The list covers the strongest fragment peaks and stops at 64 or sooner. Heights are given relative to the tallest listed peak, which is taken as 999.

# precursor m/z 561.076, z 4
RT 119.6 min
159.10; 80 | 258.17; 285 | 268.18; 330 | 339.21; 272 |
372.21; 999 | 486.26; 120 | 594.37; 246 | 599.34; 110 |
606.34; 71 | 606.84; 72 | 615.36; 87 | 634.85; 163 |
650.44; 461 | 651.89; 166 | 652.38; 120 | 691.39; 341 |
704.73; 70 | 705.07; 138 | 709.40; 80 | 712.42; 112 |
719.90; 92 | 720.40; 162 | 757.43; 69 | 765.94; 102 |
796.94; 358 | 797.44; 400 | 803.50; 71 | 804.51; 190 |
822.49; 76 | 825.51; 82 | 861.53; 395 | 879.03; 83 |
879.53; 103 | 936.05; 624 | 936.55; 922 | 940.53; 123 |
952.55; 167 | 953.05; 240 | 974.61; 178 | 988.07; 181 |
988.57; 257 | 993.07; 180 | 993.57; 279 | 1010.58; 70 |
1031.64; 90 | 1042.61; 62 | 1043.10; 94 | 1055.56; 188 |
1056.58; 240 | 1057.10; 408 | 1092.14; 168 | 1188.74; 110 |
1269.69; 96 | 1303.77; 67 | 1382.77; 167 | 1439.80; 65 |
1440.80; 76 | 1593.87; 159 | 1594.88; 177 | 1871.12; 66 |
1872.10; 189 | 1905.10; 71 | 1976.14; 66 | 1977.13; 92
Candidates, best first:
1. LHALVVGPGLGRDDLLLNNVR [99%]
Chemical formula: C99H169N31O28
Calculated mass: 2240.2753 Da
Backbone bonds with an ion: 17 of 20
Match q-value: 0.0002
Protein match: ATP-dependent (S)-NAD(P)H-hydrate dehydratase (Naxd, Q9CZ42)
Taxon: Mus musculus
Observed mass: 2240.275 Da
Order taken from the database: L4-V6, G7-P8
What each peak is:
159.10  z1
258.17  z2
268.18  c2
339.21  c3
372.21  z3
486.26  z4
594.37  c12(2+)
599.34  z5
606.34  z10(2+)
606.84  z10(2+) iso1
615.36  y5
634.85  z11(2+)
650.44  c6
651.89  c13(2+)
691.39  z12(2+)
704.73  z20(3+)
705.07  z20(3+) iso1
709.40  c14(2+)
712.42  z6
719.90  z13(2+)
765.94  c15(2+)
796.94  z15(2+)
797.44  z15(2+) iso1
803.50  c8-H
804.51  c8
822.49  c16(2+)
825.51  z7
861.53  c9
879.03  c17(2+)
879.53  c17(2+) iso1
936.05  c18(2+)
936.55  c18(2+) iso1
940.53  z8
952.55  z18(2+)
953.05  z18(2+) iso1
974.61  c10
988.07  z19(2+)
988.57  z19(2+) iso1
993.07  c19(2+)
993.57  c19(2+) iso1
1031.64  c11
1042.61  c20(2+)
1043.10  c20(2+) iso1
1055.56  z9
1056.58  z9+H
1269.69  z11+H
1382.77  z12+H
1439.80  z13+H
1440.80  z13+H iso1
1593.87  z15+H
1594.88  z15+H iso1
1905.10  z18+H
1976.14  z19+H
1977.13  z19+H iso1

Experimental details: Organism: Mus musculus. Synaptosomes/microsomes isolated by sucrose-gradient centrifugation, cross-linked with 1 mM DSSO, reduced, alkylated, Lys-C/trypsin digested, SCX fractionated; C18 reversed-phase LC on Orbitrap with CID-MS2-MS3-ETD-MS2 acquisition. Recorded for this sample: run type: fraction series; strain: C57BL/6; material: hippocampus; extract: synaptosome fraction; treatment: DSSO cross-linking; fraction: SCX fraction 19. Protein cleavage by trypsin. Fragment spectra were generated by ETD and measured on LTQ Orbitrap Elite.